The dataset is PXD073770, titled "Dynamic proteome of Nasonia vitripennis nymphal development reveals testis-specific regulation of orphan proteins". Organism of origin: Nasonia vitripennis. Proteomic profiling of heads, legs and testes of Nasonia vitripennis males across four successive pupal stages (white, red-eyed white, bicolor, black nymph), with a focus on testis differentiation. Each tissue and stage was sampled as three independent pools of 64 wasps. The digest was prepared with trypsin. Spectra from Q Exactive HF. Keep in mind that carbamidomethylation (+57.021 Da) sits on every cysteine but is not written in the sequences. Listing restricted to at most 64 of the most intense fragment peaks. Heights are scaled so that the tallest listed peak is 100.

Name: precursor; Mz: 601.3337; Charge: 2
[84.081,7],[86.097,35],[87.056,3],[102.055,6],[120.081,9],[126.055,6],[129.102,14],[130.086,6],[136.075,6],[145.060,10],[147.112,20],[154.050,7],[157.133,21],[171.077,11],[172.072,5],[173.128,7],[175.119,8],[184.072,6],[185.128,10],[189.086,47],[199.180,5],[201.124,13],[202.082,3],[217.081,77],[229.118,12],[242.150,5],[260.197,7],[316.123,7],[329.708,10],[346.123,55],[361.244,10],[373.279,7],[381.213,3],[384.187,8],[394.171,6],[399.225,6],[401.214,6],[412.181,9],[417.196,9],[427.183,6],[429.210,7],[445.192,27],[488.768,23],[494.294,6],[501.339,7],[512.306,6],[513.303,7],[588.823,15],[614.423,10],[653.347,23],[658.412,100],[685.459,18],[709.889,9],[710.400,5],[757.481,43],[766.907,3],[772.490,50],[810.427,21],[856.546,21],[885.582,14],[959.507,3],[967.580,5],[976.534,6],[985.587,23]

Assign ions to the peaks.
147.112 -> y1; 260.197 -> y2; 361.244 -> y3; 658.412 -> y6; 329.708 -> y6^2+; 757.481 -> y7; 856.546 -> y8; 985.587 -> y9; 217.081 -> b2; 346.123 -> b3; 445.192 -> b4; 129.102 -> y1-18; 130.086 -> y1-17; 967.580 -> y9-18; 427.183 -> b4-18; 189.086 -> a2; 417.196 -> a4; 173.128 -> internal SI-28; 201.124 -> internal SI; 229.118 -> internal EV; 399.225 -> internal PSIT; 512.306 -> internal PSITL; 84.081 -> imm K-17; 86.097 -> imm L/I; 102.055 -> imm E

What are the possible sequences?
SEEVVPSITLK [90%]
Probably mixed in: GSGNLSAIQIIK/2 at m/z 600.85, with 145.060 -> b2; 202.082 -> b3; 316.123 -> b4; 373.279 -> y3; 429.210 -> b5; 501.339 -> y4; 614.423 -> y5; 685.459 -> y6; 772.490 -> y7